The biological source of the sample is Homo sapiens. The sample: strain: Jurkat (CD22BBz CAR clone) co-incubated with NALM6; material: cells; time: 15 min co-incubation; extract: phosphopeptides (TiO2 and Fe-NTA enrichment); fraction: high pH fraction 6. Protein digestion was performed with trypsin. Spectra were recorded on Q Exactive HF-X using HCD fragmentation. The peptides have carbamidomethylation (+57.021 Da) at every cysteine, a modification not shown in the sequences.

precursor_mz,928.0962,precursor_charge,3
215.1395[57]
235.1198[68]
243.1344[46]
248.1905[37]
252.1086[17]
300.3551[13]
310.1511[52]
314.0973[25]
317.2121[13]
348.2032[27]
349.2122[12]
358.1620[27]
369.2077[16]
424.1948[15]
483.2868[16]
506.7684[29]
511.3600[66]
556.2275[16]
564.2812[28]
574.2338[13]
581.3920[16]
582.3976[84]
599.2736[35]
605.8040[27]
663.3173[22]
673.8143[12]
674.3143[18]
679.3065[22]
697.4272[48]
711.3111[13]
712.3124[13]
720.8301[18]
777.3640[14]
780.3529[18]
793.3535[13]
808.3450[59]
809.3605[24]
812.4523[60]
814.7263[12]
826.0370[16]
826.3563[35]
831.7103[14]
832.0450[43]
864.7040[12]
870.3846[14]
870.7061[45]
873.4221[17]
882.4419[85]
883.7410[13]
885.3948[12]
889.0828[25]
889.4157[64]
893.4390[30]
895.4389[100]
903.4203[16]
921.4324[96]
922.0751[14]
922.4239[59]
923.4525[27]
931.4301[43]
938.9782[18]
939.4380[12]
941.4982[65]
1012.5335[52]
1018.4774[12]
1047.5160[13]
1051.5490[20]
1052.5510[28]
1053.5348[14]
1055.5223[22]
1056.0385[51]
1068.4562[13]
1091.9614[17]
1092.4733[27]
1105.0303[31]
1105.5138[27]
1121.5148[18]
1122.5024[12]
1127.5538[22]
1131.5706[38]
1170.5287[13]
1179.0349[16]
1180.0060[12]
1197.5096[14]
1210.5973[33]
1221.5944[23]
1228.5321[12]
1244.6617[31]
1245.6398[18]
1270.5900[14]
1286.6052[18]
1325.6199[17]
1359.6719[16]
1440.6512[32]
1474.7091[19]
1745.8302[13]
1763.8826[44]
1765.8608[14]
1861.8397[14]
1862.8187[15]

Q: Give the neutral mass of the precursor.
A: 2781.267 Da. Working: subtract the proton mass 1.00728 from the m/z, then multiply by 3.

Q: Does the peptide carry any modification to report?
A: Yes, specifically phosphorylation on T14, a SILAC label on K23 and a heavy SILAC label on R24.

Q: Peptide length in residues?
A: It contains 24 residues.

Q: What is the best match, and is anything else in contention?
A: IEDSEPHIPLIDDT(ph)DAEDDAPTK(+4)R(+6) [99%]

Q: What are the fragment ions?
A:
* 511.3600 = y4
* 582.3976 = y5
* 697.4272 = y6
* 349.2122 = y6++
* 812.4523 = y7
* 941.4982 = y8
* 1012.5335 = y9
* 506.7684 = y9++
* 1127.5538 = y10
* 564.2812 = y10++
* 712.3124 = y12++
* 826.3563 = y14++
* 1861.8397 = y16
* 931.4301 = y16++
* 1105.0303 = y19++
* 1270.5900 = y22++
* 243.1344 = b2
* 358.1620 = b3
* 574.2338 = b5
* 808.3450 = b7
* 921.4324 = b8
* 1018.4774 = b9
* 1131.5706 = b10
* 1244.6617 = b11
* 1359.6719 = b12
* 1474.7091 = b13
* 1210.5973 = y11-H3PO4
* 605.8040 = y11-H3PO4++
* 1325.6199 = y12-H3PO4
* 663.3173 = y12-H3PO4++
* 1440.6512 = y13-H3PO4
* 720.8301 = y13-H3PO4++
* 777.3640 = y14-H3PO4++
* 1763.8826 = y16-H3PO4
* 882.4419 = y16-H3PO4++
* 938.9782 = y17-H3PO4++
* 1056.0385 = y19-H3PO4++
* 1221.5944 = y22-H3PO4++
* 556.2275 = b5-H2O
* 903.4203 = b8-H2O
* 215.1395 = a2
* 780.3529 = a7
* 893.4390 = a8
* 895.4389 = precursor-H3PO4+++
* 922.0751 = precursor-H2O+++
* 922.4239 = precursor-NH3+++
* 235.1198 = int PH
* 348.2032 = int PHI